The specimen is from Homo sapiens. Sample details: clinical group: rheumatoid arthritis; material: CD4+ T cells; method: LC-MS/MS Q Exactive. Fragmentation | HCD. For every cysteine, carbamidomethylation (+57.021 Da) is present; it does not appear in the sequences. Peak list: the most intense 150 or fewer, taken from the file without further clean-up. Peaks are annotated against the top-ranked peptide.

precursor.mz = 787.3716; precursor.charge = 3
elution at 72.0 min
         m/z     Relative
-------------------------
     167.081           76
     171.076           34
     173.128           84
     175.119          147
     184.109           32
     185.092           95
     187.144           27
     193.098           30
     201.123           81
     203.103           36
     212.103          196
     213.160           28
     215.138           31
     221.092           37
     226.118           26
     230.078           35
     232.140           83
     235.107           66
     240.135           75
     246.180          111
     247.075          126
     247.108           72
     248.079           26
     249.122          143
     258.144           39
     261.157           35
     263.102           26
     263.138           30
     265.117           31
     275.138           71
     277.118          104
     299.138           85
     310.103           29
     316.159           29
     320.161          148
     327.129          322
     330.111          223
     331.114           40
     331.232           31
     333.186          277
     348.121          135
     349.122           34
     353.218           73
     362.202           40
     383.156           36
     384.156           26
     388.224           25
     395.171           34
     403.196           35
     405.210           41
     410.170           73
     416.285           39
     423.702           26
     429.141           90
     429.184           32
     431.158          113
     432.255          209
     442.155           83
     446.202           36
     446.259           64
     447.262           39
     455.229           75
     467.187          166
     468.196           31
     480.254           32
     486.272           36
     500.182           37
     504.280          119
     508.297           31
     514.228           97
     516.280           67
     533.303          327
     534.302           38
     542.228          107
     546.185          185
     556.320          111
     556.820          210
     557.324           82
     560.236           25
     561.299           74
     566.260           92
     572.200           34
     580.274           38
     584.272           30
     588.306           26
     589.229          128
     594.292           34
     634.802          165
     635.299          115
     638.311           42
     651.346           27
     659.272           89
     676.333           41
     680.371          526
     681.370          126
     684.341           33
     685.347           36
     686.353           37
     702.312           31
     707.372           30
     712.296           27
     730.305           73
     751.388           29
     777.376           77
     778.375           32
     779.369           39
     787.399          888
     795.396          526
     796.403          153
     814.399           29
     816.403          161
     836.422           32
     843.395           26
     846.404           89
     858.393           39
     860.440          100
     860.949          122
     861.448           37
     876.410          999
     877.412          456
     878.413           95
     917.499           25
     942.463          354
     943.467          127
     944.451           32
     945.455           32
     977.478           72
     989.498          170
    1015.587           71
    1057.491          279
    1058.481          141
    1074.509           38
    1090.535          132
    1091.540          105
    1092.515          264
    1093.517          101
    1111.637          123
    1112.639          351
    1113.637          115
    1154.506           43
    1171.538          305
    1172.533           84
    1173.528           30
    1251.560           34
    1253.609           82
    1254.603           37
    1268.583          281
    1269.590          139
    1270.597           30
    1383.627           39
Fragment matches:
175.119 y1 +R
232.140 y2 +G
333.186 y3 +T
432.255 y4 +V
533.303 y5 +T
680.371 y6 +F
795.396 y7 +D
942.463 y8 +F
1057.491 y9 +D
1171.538 y10 +N
1268.583 y11 +P
634.802 y11++
1383.627 y12 +D
277.118 b2 +FE
405.210 b3 +K
504.280 b4 +V
561.299 b5 +G
676.333 b6 +D
777.376 b7 +T
1092.515 b10 +SLD
316.159 y3-NH3
516.280 y5-NH3
1154.506 y10-NH3
1251.560 y11-NH3
486.272 b4-H2O
846.404 b8-H2O
423.702 b8-H2O++
1074.509 b10-H2O
249.122 a2
240.135 int. VTG-H2O
258.144 int. VTG
327.129 int. DPN
410.170 int. FDF
442.155 int. DPND
534.302 y5 isotope
635.299 y11++ isotope
681.370 y6 isotope
778.375 b7 isotope
796.403 y7 isotope
943.467 y8 isotope
1093.517 b10 isotope
1172.533 y10 isotope
1173.528 y10 2nd isotope
1269.590 y11 isotope
1270.597 y11 2nd isotope
Leading candidate: FEKVGDTSLDPNDFDFTVTGR
Reliability: confident, 99%
Modifications: none; Molecular formula: C104H154N26O37; Theoretical neutral mass: 2359.0968 Da; Mass error: -1.6 ppm; Share of listed intensity explained: 40%; Bonds covered: 18 of 20; From protein: Methyl-CpG-binding protein 2 (MECP2, P51608); Location: 142-162; Observed mass: 2359.093 Da